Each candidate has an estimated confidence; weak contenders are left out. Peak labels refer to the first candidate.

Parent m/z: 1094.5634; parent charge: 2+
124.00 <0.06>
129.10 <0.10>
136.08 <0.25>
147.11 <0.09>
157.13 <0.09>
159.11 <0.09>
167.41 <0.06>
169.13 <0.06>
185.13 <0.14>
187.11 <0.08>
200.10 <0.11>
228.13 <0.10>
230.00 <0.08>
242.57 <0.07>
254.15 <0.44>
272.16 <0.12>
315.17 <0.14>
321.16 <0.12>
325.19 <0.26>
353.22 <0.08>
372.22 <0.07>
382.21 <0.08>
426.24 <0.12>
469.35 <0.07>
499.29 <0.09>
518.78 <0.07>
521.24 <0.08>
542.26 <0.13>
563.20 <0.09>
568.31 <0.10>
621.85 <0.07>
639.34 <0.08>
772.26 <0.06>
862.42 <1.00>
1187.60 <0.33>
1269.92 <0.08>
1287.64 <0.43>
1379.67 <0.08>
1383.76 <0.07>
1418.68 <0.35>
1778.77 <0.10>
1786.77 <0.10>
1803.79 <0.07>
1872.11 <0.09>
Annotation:
147.11,y1+ +K
321.16,y3+ +AC
521.24,y5+ +AE
862.42,y8+ +PML
1287.64,y12+
1418.68,y13+ +M
185.13,b2+ +AL
272.16,b3+ +S
499.29,b5+ +VQ
129.10,y1-H2O+
254.15,b3-H2O+
353.22,b4-H2O+
639.34,b7-H2O+
157.13,a2+
159.11,internal-SV-CO
187.11,internal-SV
200.10,internal-QA
228.13,internal-VQ
315.17,internal-SVQ
325.19,internal-PVQ
542.26,internal-PMLAE
What it could be:
1) ALSVQASLMTPVQPMLAEACK - 0.90
Modifications: none; Molecular formula: C94H162N24O29S3; Theoretical neutral mass: 2187.1102 Da; Precursor error: +0.9 ppm; Explained intensity: 65%; Cleavages seen: 9 of 20; Taxon: Homo sapiens; Measured neutral mass: 2187.112 Da; Stretches of unproven order: A1-L2, V4-Q5, A6-L8, T10-Q13, P14-L16, A17-E18, A19-C20

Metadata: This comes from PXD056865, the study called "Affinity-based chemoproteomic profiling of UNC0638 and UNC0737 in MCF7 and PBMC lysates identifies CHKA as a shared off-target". Source organism: Homo sapiens. Experimental condition: strain: MCF7; material: whole cell lysate; extract: affinity pull-down on immobilised UNC0965 (biotinylated UNC0638). The peptides come from proteins digested with trypsin. Instrument used: Q Exactive. The peak lists were processed by MaxQuant, which moves fragments of known charge to their 1+ m/z.